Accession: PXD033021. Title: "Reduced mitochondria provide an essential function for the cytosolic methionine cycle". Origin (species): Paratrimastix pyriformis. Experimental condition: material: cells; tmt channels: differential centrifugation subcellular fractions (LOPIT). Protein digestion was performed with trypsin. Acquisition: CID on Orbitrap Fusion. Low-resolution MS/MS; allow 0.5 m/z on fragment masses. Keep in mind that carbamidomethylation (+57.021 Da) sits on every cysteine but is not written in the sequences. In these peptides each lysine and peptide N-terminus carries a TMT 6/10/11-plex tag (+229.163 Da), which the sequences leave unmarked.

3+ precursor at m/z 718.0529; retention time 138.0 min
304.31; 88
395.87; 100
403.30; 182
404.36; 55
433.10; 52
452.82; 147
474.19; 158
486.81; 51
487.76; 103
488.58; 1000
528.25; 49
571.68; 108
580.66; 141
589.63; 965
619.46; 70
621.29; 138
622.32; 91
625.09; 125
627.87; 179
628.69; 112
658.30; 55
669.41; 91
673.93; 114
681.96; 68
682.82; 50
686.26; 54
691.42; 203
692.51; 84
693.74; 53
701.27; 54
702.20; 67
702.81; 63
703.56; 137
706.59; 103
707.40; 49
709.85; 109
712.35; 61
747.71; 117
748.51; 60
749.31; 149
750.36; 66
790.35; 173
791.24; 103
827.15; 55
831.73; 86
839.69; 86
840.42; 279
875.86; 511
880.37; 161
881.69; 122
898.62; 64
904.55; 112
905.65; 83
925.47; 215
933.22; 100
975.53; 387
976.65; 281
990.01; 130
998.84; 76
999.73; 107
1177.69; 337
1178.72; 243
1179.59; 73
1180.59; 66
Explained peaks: 403.30 -> y3 +VER, 474.19 -> y4 +A, 621.29 -> y5 +F, 749.31 -> y6 +Q, 880.37 -> y7 +M, 1177.69 -> y10 +PSL, 589.63 -> y10²⁺, 625.09 -> y11²⁺ +A, 681.96 -> y12²⁺ +N, 528.25 -> b3 +QLG, 691.42 -> b4 +Y, 790.35 -> b5 +V, 395.87 -> b5²⁺, 904.55 -> b6 +N, 975.53 -> b7 +A, 840.42 -> b13²⁺, 875.86 -> b14²⁺ +A, 925.47 -> b15²⁺ +V, 990.01 -> b16²⁺ +E, 627.87 -> b10-H2O²⁺, 404.36 -> y3 isotope, 692.51 -> b4 isotope, 750.36 -> y6 isotope, 791.24 -> b5 isotope, 905.65 -> b6 isotope, 976.65 -> b7 isotope, 1178.72 -> y10 isotope
Best candidate: QLGYVNAPSLMQFAVER, 99%
Chemical formula: C94[13C]4H155N24[15N]O27S | Calculated mass: 2151.1349 Da | Explained intensity: 58% | Bond coverage: 12 of 16 | Residues whose order the peaks leave open: Q1-G3, P8-L10